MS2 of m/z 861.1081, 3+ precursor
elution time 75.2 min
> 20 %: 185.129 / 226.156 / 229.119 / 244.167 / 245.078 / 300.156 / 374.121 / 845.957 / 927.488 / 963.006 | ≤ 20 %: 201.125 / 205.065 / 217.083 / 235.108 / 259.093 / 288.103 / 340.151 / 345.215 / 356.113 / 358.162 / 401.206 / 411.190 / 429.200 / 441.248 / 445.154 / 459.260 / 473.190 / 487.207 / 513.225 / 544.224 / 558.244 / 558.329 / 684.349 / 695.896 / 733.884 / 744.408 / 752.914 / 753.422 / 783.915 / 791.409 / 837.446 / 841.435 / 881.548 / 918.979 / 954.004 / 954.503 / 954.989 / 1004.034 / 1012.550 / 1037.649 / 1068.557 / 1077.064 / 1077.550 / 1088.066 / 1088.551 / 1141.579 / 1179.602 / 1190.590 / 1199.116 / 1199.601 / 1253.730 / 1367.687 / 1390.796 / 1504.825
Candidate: ALDEEVAYWNHSERPLIVNTPK
Probability correct: 0.99
Other contenders: none
PTMs: none
Molecular formula: C116H177N31O36
Protein match: Nitrite oxidoreductase subunit A (narG, Q1PZD8)
Location: 609-630
Fragment ions: 185.129 b2; 201.125 int. LD-CO; 217.083 int. SE; 226.156 y2-H2O; 229.119 int. LD; 235.108 int. AY; 244.167 y2; 245.078 int. DE; 259.093 int. EE; 300.156 b3; 340.151 int. LDE-H2O; 345.215 y3; 356.113 int. DEE-H2O; 358.162 int. LDE; 374.121 int. DEE; 401.206 a4; 411.190 b4-H2O; 429.200 b4; 441.248 y4-H2O; 459.260 y4; 473.190 int. DEEV; 487.207 int. LDEE; 558.244 b5; 558.329 y5; 695.896 y12 2+; 744.408 y13-NH3 2+; 752.914 y13 2+; 753.422 y13 2+ iso1; 837.446 y14-NH3 2+; 845.957 y14 2+; 881.548 y8; 918.979 y15-NH3 2+; 927.488 y15 2+; 954.004 y16-H2O 2+; 954.503 y16-NH3 2+; 963.006 y16 2+; 1004.034 y17-NH3 2+; 1012.550 y17 2+; 1037.649 y9; 1068.557 y18-NH3 2+; 1077.064 y18 2+; 1141.579 y19 2+; 1190.590 y20-NH3 2+; 1199.116 y20 2+; 1253.730 y11; 1390.796 y12; 1504.825 y13

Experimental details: Species listed for the study: Candidatus Kuenenia stuttgartensis and Candidatus Brocadia sapporoensis. The sample: material: enrichment culture biomass. Digested with trypsin. The measurements used Q Exactive as the mass spectrometer and HCD for fragmentation.